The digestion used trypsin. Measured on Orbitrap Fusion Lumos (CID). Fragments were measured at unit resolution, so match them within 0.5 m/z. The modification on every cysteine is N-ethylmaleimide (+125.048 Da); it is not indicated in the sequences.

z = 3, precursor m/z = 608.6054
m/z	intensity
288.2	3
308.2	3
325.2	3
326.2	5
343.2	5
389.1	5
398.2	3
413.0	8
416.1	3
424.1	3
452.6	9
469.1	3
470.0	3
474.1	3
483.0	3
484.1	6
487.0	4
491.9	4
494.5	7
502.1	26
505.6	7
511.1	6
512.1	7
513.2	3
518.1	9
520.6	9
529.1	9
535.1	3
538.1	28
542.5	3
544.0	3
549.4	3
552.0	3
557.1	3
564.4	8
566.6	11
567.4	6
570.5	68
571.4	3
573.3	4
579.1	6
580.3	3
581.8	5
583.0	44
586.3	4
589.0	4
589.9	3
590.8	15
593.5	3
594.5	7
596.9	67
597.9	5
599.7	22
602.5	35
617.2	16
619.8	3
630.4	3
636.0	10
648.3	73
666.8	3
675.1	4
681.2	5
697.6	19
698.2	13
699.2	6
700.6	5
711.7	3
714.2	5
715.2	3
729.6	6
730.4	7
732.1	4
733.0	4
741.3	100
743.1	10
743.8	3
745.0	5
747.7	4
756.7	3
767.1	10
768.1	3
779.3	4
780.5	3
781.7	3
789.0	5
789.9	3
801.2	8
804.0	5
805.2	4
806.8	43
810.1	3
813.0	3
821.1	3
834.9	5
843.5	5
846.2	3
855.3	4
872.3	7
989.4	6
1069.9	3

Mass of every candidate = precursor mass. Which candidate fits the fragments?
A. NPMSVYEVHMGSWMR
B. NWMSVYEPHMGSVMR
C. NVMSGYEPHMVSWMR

A

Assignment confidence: 99%
Matched peaks:
| m/z | ion |
|---|---|
| 579.1 | y4 |
| 636.0 | y5 |
| 767.1 | y6 |
| 452.6 | y7^2 |
| 502.1 | y8^2 |
| 566.6 | y9^2 |
| 648.3 | y10^2 |
| 697.6 | y11^2 |
| 741.3 | y12^2 |
| 806.8 | y13^2 |
| 538.1 | y13^3 |
| 570.5 | y14^3 |
| 821.1 | b7 |
| 520.6 | b9-17^2 or b9-18^2 |
| 529.1 | b5 or b9^2 |
| 602.5 | precursor-18^3 |
| 768.1 | y6 isotope |